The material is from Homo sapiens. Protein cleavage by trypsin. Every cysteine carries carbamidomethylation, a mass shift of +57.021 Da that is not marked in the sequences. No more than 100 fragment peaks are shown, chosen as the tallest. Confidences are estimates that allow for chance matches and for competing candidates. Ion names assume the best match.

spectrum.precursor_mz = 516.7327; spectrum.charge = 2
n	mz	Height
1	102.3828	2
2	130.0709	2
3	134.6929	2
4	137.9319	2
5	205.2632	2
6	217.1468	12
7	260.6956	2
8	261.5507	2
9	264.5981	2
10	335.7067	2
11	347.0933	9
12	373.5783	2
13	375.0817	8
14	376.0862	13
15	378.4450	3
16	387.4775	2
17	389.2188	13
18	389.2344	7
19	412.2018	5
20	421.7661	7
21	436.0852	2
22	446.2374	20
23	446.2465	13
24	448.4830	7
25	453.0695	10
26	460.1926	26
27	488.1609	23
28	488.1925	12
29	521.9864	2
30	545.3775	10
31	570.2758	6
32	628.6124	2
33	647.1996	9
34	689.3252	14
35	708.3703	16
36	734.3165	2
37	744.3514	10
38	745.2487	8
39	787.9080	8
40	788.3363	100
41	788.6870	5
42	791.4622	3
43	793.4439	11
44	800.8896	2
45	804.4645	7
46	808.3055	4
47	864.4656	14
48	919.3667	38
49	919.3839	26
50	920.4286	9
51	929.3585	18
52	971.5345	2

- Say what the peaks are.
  {"y3 +DVR": 389.2188, "y4 +G": 446.2374, "y6 +Y[Phospho]V": 788.3363, "y7 +M": 919.3667, "y7 2+": 460.1926, "b3 +IMY[Phospho]": 488.1609, "internal MY[Phospho]": 375.0817}

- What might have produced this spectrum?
  * IMY[Phospho]VGDVR, 0.99

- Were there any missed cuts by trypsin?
  No missed cleavages.

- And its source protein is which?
  DNA (cytosine-5)-methyltransferase 3A (DNMT3A, Q9Y6K1), residues 681 to 688.